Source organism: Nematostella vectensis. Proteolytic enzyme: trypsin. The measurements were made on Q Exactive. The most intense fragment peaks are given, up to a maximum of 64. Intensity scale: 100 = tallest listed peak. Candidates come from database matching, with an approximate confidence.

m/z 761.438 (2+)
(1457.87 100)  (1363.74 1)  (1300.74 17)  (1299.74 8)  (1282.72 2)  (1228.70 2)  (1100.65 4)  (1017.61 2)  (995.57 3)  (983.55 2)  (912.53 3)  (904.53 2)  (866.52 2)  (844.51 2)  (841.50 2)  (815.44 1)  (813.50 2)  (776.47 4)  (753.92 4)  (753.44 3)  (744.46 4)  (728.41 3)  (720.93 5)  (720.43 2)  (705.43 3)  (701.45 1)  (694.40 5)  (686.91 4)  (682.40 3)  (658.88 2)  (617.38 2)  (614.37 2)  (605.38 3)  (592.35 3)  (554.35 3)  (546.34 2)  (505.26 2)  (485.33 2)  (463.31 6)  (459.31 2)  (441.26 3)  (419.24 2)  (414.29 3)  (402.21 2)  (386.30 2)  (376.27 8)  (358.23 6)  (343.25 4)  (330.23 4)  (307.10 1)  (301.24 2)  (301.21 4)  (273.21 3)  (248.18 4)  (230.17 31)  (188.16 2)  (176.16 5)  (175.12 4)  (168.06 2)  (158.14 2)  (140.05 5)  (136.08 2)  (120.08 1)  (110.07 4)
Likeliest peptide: (+229.16)-QM(+15.99)LQALESK(+229.16) (confidence 90%)
Calculated monoisotopic mass: 1520.8638 Da | Explained intensity: 28% | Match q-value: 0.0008 | Organism: Nematostella vectensis | Neutral mass: 1520.861 Da | Residues the ladder does not order: none
Marked peaks: cleaved tag (230.17) | a(1) (330.23) | b(1) (358.23) | y(1) (376.27) | b(2)-CH4SO (441.26) | y(2) (463.31) | b(2) (505.26) | b(3)-CH4SO (554.35) | y(3) (592.35) | b(4)-CH4SO (682.40) | y(4) (705.43) | b(5)-CH4SO (753.44) | y(5) (776.47) | b(6)-CH4SO (866.52) | y(6) (904.53) | b(7)-CH4SO (995.57) | y(7) (1017.61) | y(8)-CH4SO (1100.65)